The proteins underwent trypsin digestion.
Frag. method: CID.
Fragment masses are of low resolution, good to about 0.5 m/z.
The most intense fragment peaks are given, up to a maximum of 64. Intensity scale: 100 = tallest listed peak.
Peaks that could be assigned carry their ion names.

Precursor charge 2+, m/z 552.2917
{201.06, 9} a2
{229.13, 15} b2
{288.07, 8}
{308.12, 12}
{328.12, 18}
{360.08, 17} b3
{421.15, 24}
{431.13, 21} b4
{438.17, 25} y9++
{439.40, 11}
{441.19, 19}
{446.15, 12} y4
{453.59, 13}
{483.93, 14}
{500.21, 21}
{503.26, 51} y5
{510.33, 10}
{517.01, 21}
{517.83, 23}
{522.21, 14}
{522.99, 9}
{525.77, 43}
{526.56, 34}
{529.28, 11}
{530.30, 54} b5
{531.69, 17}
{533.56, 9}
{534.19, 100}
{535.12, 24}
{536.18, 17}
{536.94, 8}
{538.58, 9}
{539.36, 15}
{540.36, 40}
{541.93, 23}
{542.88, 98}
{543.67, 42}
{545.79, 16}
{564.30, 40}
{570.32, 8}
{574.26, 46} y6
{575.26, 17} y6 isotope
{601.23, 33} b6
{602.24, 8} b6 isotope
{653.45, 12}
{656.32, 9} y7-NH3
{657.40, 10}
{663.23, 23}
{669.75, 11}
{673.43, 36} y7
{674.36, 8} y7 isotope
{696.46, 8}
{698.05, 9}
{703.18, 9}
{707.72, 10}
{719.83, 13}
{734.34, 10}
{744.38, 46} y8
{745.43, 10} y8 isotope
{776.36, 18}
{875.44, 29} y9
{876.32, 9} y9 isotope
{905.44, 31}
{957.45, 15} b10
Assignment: DLMAVAGDALK
Match probability: 0.99
Mods: none
Theoretical neutral mass: 1102.5692 Da
Precursor error: -0.4 ppm
Matched intensity: 34%
Stretches of unproven order: D1-L2, D8-L10